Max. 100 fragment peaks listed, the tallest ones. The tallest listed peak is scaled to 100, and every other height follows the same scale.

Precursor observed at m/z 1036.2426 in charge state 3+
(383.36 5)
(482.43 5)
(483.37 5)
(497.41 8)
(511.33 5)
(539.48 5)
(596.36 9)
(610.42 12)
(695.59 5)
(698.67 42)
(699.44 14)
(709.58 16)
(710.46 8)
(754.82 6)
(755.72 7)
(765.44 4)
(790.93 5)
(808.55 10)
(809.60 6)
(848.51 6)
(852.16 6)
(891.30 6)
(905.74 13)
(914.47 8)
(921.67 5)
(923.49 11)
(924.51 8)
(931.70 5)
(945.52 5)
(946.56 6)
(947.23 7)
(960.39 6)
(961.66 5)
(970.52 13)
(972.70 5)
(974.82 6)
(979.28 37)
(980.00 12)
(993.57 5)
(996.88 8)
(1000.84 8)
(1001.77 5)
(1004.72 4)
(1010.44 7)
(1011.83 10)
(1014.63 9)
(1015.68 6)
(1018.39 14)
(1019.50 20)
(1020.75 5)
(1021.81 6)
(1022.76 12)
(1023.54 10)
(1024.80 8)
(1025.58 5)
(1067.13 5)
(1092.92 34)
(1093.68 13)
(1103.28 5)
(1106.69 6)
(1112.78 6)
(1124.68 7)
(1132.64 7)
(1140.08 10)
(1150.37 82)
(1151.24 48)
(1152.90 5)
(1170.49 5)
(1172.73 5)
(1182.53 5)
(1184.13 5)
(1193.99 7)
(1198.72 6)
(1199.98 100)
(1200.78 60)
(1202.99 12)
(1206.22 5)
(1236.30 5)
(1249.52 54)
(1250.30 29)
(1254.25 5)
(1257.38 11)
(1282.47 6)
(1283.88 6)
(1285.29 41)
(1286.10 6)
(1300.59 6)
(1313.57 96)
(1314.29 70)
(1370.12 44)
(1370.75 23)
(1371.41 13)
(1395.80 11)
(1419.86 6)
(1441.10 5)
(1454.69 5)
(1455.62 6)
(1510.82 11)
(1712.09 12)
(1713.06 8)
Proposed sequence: VVAVIGAVVDVQFDDALPQILNALEVKDR (0.99)
Modifications: none
Molecular formula: C140H232N36O43
Theoretical neutral mass: 3105.7074 Da
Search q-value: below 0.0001
Precursor neutral mass: 3105.706 Da
Order not fixed by the main ion series: V1-V4, F13-L17, P18-R29
Fragment assignments: b5 at 482.43, b6 at 539.48, b7 at 610.42, b8 at 709.58, b8 M+1 at 710.46, b9 at 808.55, b9 M+1 at 809.60, y16++ or b10-H2O at 905.74, b10 at 923.49, b10 M+1 at 924.51, y17++ at 979.28, b11-H2O at 1004.72, b11 at 1022.76, y19++ at 1092.92, y20++ at 1150.37, y21++ at 1199.98, y22++ at 1249.52, y24++ at 1313.57, y25++ at 1370.12, y12 at 1395.80, b17 at 1712.09, b17 M+1 at 1713.06

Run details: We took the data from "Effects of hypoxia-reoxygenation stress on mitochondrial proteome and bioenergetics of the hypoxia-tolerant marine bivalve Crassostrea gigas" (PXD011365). Organism: Magallana gigas. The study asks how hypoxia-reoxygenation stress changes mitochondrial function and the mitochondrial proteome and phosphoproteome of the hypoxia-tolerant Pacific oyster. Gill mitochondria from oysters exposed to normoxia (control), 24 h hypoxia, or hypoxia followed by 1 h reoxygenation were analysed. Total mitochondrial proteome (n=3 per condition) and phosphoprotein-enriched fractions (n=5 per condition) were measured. The peptides come from proteins digested with trypsin. MS2 resolution: low (0.5 m/z tolerance).